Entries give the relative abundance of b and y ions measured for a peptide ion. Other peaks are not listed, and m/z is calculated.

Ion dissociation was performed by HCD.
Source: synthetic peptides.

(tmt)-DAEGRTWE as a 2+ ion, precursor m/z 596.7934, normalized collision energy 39
148.060  0.17 y1
334.140  0.30 y2
345.197  0.81 b1
379.703  0.86 b5^2
416.234  1.00 b2
430.227  0.28 b6^2
435.187  0.05 y3
523.267  0.17 b7^2
545.277  0.60 b3
591.289  0.03 y4
602.298  0.25 b4
648.310  0.42 y5
758.399  0.01 b5
777.353  0.05 y6
848.390  0.58 y7

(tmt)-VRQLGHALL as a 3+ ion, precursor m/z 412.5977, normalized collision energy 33
132.102  0.03 y1
245.186  0.04 y2
392.256  0.14 b5^2
453.282  0.01 y4
460.785  1.00 b6^2
496.304  0.43 b7^2
552.846  0.02 b8^2
783.504  0.05 b5

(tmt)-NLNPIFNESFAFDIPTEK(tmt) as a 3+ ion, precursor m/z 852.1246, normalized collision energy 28
352.213  0.17 y4^2
376.276  0.08 y1
408.755  0.02 y5^2
457.297  0.02 b2
505.318  0.04 y2
571.340  0.20 b3
606.366  0.05 y3
703.419  1.00 y4
781.477  0.24 b5
816.503  0.09 y5
928.545  0.20 b6
931.530  0.15 y6
1042.588  0.05 b7
1078.598  0.10 y7
1149.635  0.05 y8
1171.631  0.06 b8
1258.663  0.07 b9
1296.704  0.02 y9
1405.731  0.03 b10
1476.768  0.03 b11

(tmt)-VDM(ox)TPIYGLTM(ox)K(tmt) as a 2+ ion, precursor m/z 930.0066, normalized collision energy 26
329.239  0.40 b1
376.276  0.24 y1
444.266  1.00 b2
523.311  0.16 y2
591.301  0.20 b3
624.359  0.20 y3
692.349  0.56 b4
737.443  0.04 y4
794.464  0.28 y5
902.485  0.20 b6
957.528  0.24 y6
1065.549  0.20 b7
1122.570  0.08 b8
1167.665  0.68 y8
1235.654  0.12 b9
1268.712  0.12 y9
1336.702  0.08 b10
1415.748  0.24 y10
1530.775  0.12 y11

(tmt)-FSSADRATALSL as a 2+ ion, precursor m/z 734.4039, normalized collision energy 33
132.102  0.07 y1
219.134  0.43 y2
332.218  0.08 y3
377.239  0.49 b1
447.238  0.36 b6^2
464.271  0.19 b2
482.756  0.09 b7^2
533.280  0.21 b8^2
568.799  0.45 b9^2
622.340  0.15 b4
625.341  0.97 b10^2
668.857  1.00 b11^2
731.441  0.85 y7
737.367  0.82 b5
846.468  0.04 y8
893.468  0.03 b6
964.505  0.02 b7
1004.537  0.13 y10
1091.569  0.36 y11
1136.590  0.05 b9
1249.674  0.07 b10

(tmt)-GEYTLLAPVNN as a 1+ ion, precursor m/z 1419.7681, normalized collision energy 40
247.104  0.07 y2
287.192  0.13 b1
416.234  0.58 b2
579.298  0.55 b3
680.345  1.00 b4
793.429  0.46 b5
906.513  0.11 b6
977.551  0.03 b7

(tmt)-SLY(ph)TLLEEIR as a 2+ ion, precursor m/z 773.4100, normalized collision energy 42
175.119  0.80 y1
288.203  1.00 y2
317.202  0.43 b1
417.246  0.28 y3
430.286  0.27 b2
546.288  0.12 y4
659.372  0.12 y5
673.316  0.20 b3
772.456  0.09 y6
774.364  0.31 b4
873.504  0.10 y7
887.448  0.33 b5
1000.532  0.12 b6
1116.534  0.06 y8
1129.574  0.09 b7
1229.618  0.05 y9
1258.617  0.05 b8
1371.701  0.05 b9

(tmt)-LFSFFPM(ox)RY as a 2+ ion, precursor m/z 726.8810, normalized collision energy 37
182.081  0.02 y1
338.182  0.18 y2
343.254  0.50 b1
490.323  0.25 b2
577.355  0.56 b3
582.270  0.04 y4
636.344  0.04 b8^2
724.423  0.90 b4
729.339  0.01 y5
871.492  1.00 b5
876.407  0.02 y6
963.439  0.02 y7
968.544  0.02 b6
1110.508  0.05 y8

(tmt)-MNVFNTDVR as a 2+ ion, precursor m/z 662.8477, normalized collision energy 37
175.119  0.23 y1
274.187  1.00 y2
361.211  0.10 b1
389.214  0.01 y3
475.254  0.18 b2
574.322  0.19 b3
604.305  0.01 y5
721.390  0.11 b4
751.373  0.03 y6
835.433  0.07 b5
850.442  0.02 y7
936.481  0.02 b6
964.485  0.06 y8
1051.508  0.25 b7

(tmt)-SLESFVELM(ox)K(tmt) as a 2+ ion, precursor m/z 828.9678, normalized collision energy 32
317.202  0.57 b1
376.276  0.59 y1
430.286  0.45 b2
523.311  0.18 y2
559.329  1.00 b3
636.395  0.28 y3
646.361  0.50 b4
765.438  0.61 y4
793.429  0.72 b5
864.506  0.37 y5
892.498  0.73 b6
1011.575  0.10 y6
1021.540  0.96 b7
1098.607  0.24 y7
1134.624  0.59 b8
1227.649  0.14 y8
1281.660  0.12 b9
1340.733  0.07 y9

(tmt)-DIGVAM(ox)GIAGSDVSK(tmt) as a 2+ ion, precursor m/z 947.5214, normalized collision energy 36
345.197  1.00 b1
376.276  0.55 y1
458.281  0.40 b2
463.308  0.47 y2
515.303  0.64 b3
562.376  0.65 y3
614.371  0.65 b4
677.403  0.15 y4
685.408  0.48 b5
764.435  0.10 y5
821.457  0.28 y6
832.444  0.05 b6
889.465  0.06 b7
892.494  0.36 y7
1002.549  0.05 b8
1005.578  0.06 y8
1062.599  0.19 y9
1073.586  0.02 b9
1209.635  0.02 y10
1280.672  0.02 y11
1332.667  0.01 b12

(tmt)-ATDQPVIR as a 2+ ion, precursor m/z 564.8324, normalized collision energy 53
175.119  0.82 y1
288.203  0.08 y2
301.207  0.23 b1
402.255  0.12 b2
484.324  0.11 y4
517.282  1.00 b3
612.383  0.12 y5
645.341  0.48 b4

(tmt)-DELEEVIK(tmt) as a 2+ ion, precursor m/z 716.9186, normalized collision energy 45
345.197  1.00 b1
376.276  0.81 y1
474.240  0.87 b2
489.360  0.33 y2
587.324  0.32 b3
588.428  0.13 y3
716.366  0.48 b4
845.409  0.61 b5
944.477  0.17 b6
959.597  0.03 y6
1057.562  0.03 b7
1088.640  0.02 y7

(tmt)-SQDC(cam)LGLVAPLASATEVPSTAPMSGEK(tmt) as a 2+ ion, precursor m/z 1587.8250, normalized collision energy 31
376.276  0.08 y1
560.288  0.14 b3
562.340  0.03 y3
649.372  0.06 y4
720.318  0.06 b4
833.402  0.11 b5
877.465  0.40 y6
890.424  0.10 b6
948.502  0.11 y7
1003.508  0.30 b7
1049.550  0.05 y8
1102.576  0.58 b8
1173.614  0.72 b9
1233.635  1.00 y10
1332.703  0.17 y11
1383.750  0.09 b11
1454.787  0.10 b12
1461.746  0.05 y12
1541.819  0.04 b13
1562.793  0.07 y13
1612.857  0.03 b14
1633.830  0.06 y14
1720.862  0.05 y15
1791.900  0.04 y16
1842.947  0.07 b16
1942.015  0.13 b17